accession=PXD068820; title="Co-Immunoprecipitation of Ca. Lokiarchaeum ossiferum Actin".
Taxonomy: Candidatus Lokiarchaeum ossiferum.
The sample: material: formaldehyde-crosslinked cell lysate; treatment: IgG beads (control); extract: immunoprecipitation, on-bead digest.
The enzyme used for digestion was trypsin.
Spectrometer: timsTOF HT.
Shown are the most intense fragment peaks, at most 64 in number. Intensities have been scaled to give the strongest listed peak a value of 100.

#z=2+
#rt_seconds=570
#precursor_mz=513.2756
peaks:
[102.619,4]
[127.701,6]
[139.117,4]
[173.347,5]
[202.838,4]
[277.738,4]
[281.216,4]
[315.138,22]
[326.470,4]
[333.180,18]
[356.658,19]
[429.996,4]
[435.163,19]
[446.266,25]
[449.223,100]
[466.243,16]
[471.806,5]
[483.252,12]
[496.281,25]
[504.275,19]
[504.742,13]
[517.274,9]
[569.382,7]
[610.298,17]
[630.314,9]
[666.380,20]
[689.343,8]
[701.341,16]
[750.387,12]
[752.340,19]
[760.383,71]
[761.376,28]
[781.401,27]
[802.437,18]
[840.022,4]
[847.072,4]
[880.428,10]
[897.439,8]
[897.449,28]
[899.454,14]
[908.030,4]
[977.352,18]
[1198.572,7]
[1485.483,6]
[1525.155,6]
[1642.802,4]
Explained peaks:
* 333.180 = y3
* 446.266 = y4
* 449.223 = y8^2
* 466.243 = b4
* 504.275 = prec-H2O^2
* 689.343 = y6
* 750.387 = b7
* 760.383 = y7
* 880.428 = y8-NH3
* 897.439 = y8
Best candidate: KHAENLGEK
Estimated probability: 99%
Not ruled out: none found
Elemental formula: C43H72N14O15
Theoretical neutral mass: 1024.5302 Da
Precursor mass error: +6.3 ppm
Matched intensity: 41%
Cleavages seen: 7 of 8
Residues whose order the peaks leave open: E8-K9